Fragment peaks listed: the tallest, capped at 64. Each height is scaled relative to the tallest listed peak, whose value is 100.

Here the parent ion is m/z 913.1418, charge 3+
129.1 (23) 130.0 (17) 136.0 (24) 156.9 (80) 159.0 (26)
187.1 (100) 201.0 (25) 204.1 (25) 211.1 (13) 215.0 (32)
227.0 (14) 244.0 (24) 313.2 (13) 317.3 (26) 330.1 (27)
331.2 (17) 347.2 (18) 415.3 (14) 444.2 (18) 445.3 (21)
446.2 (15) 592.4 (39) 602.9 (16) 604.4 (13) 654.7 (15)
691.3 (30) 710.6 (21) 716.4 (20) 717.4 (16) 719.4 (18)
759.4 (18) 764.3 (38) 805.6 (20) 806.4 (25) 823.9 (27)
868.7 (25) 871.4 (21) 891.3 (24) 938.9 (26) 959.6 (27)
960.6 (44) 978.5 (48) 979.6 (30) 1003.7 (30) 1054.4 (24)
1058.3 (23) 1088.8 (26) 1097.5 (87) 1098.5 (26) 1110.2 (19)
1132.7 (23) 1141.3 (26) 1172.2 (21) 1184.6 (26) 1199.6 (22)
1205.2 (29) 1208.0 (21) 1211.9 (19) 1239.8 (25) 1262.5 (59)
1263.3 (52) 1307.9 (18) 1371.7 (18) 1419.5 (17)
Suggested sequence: TLDQSPELRSTAMDTLSSLVFQLGK
Match probability: 99%
Close rivals: -
PTMs: none; Mass error: +1.2 ppm; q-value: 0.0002; Source protein: Serine/threonine-protein kinase mTOR (Mtor, Q9JLN9); Position in protein: 1162-1186; Taxon: Mus musculus
Explained peaks: y1-H2O at 129.1, a2 or y2-NH3 at 187.1, y2 at 204.1, b2 at 215.0, y3 at 317.3, b3 at 330.1, y4 at 445.3, y5 at 592.4, y12^2+ at 654.7, y6 at 691.3, b14-H2O^2+ at 764.3, y15^2+ at 806.4, b15^2+ at 823.9, b16-H2O^2+ at 871.4, y9-H2O at 960.6, y9 at 978.5, y9 isotope at 979.6, y20^2+ at 1097.5, y23^2+ at 1262.5

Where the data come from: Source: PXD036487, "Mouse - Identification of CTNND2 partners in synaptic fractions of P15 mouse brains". This sample is of Mus musculus origin. The protein sample was treated with trypsin for digestion. Spectra from Orbitrap Fusion, fragmentation method HCD. The fragment scans are low resolution (about ±0.5 m/z).